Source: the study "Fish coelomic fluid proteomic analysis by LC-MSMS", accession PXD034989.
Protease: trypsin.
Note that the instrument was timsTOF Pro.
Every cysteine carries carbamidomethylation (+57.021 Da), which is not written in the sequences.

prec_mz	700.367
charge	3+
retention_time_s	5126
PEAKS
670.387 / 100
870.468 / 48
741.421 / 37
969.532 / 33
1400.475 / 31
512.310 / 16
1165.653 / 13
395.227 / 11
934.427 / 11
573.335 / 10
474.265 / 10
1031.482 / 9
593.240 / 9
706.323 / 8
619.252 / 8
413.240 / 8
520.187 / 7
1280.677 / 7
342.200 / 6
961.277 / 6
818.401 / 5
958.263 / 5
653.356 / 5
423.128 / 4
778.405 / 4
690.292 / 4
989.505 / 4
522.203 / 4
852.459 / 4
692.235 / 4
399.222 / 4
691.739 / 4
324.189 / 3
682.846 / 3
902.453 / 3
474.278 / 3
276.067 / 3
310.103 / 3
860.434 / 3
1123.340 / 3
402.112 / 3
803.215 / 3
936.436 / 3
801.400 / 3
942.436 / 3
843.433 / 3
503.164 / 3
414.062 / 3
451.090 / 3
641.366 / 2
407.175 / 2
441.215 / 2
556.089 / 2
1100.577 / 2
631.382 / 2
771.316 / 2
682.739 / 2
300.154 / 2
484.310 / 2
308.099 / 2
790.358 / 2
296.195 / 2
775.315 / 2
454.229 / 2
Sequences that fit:
  EVLAVFCDPVVEAPVVAER (almost certain, 99%)
Formula: C94H151N23O29S | Explained intensity: 69% | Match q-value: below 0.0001
Interpreted peaks: 296.20 is int. PVV; 300.15 is int. VEA; 324.19 is b3-H2O; 342.20 is b3; 395.23 is b4-H2O; 399.22 is int. VVEA; 407.18 is int. VFC; 413.24 is b4; 423.13 is int. FCD; 474.27 is y4; 484.31 is a5; 512.31 is b5; 520.19 is int. FCDP; 522.20 is int. VFCD; 573.34 is y5; 641.37 is b6-H2O; 653.36 is y6-NH3; 670.39 is y6; 741.42 is y7; 801.40 is b7-H2O; 852.46 is y8-H2O; 870.47 is y8; 934.43 is b8; 969.53 is y9; 1031.48 is b9; 1165.65 is y11; 1280.68 is y12